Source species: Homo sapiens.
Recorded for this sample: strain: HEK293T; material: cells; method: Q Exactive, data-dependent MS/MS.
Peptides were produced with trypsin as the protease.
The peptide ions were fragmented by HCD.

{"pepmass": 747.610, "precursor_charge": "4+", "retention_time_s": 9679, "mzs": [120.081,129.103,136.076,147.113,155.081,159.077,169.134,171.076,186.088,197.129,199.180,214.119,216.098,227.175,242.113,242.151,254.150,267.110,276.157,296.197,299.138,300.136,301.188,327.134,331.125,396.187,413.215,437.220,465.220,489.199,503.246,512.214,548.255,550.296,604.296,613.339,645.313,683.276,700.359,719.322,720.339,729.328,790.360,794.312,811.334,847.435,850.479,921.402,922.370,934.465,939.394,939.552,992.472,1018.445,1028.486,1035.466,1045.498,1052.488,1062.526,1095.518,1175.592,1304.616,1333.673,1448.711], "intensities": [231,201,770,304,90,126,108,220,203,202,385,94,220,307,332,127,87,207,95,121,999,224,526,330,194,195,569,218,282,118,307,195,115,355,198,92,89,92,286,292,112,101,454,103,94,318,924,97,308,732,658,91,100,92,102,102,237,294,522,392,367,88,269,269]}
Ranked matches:
1. YYGQNGQQILSASQDGTLQSFSTVHEK with an M+1 precursor [probable]
Modifications: none | Molecular formula: C129H196N36O46 | Calculated mass: 2985.4104 Da | Explained intensity: 62% | Bonds covered: 17 of 26 | Protein match: WD repeat-containing protein 36 (WDR36, Q8NI36) | Location: 331-357 | Protein's organism: Homo sapiens | Precursor neutral mass: 2986.411 Da (M+1 peak)
Peak labels:
imm. F 120.081
y_1-H2O 129.103
imm. Y 136.076
y_1 147.113
internal SA 159.077
internal GQ 186.088
internal IL-CO 199.180
internal SQ 216.098
internal IL 227.175
internal QI 242.151
internal HE 267.110
y_2 276.157
a_2 299.138
b_2 327.134
internal SQD 331.125
y_3-NH3 396.187
y_3 413.215
b_4 512.214
y_5 613.339
b_6 683.276
y_6 700.359
b_7-NH3 794.312
b_7 811.334
y_7 847.435
b_8-H2O 921.402
b_8-NH3 922.370
y_8 934.465
b_8 939.394
b_9-NH3 1035.466
y_9-NH3 1045.498
b_9 1052.488
y_9 1062.526
y_10 1175.592
y_12 1333.673
y_13 1448.711